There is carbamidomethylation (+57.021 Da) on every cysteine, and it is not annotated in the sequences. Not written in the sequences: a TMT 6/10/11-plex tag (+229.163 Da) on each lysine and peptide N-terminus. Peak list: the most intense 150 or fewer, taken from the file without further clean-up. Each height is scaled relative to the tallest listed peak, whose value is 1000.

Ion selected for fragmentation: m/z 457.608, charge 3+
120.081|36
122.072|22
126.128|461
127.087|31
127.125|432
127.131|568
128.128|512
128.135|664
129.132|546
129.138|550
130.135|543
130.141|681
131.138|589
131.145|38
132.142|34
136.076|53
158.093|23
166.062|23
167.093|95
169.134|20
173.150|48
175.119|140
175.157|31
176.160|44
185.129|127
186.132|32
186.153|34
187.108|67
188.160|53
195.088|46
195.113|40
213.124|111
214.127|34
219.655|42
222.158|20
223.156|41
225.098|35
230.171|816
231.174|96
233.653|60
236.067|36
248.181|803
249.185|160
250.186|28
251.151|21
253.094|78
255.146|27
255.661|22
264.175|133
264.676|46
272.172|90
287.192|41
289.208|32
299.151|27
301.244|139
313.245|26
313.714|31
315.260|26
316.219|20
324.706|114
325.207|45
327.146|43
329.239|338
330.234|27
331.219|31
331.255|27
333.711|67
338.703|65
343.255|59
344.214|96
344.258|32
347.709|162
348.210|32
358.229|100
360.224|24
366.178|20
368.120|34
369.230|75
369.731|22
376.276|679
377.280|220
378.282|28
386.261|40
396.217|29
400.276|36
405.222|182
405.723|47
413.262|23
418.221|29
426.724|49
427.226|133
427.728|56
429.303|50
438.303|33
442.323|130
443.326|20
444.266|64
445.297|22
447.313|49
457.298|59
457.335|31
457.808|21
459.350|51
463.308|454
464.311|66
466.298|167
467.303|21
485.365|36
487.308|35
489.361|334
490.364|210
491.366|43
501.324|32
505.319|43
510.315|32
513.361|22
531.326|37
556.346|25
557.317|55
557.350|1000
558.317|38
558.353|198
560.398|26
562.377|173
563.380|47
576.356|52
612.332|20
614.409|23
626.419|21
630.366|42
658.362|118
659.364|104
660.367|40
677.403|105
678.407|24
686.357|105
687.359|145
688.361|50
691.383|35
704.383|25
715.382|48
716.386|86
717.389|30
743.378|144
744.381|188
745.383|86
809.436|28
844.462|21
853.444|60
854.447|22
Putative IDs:
1) VLDHDVSK (prob. 99%)
Mods: only the fixed ones; Chemical formula: C55[13C]8H105N13[15N]2O18; Monoisotopic mass: 1369.7971 Da; Bond coverage: 7 of 7; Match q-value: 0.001; Measured neutral mass: 1369.802 Da
Identified fragments: {"126.128": "reporter", "127.125": "reporter", "127.131": "reporter", "128.128": "reporter", "128.135": "reporter", "129.132": "reporter", "129.138": "reporter", "130.135": "reporter", "130.141": "reporter", "131.138": "reporter", "131.145": "reporter", "132.142": "reporter 13C", "223.156": "y2-H2O++", "230.171": "cleaved tag", "231.174": "cleaved tag 13C", "301.244": "a1", "329.239": "b1", "338.703": "b4-H2O++", "347.709": "b4++", "348.210": "b4++ 13C", "366.178": "internal-LDH", "368.120": "internal-DHD", "376.276": "y1", "377.280": "y1 13C", "378.282": "y1 13C2", "396.217": "b5-H2O++", "405.222": "b5++", "405.723": "b5++ 13C", "442.323": "b2", "443.326": "b2 13C", "445.297": "y2-H2O", "463.308": "y2", "464.311": "y2 13C", "557.350": "b3", "558.353": "b3 13C", "562.377": "y3", "563.380": "y3 13C", "677.403": "y4", "678.407": "y4 13C", "809.436": "b5"}

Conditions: The sample under study is from Mus musculus. Protease: trypsin. Acquired on Orbitrap Fusion Lumos.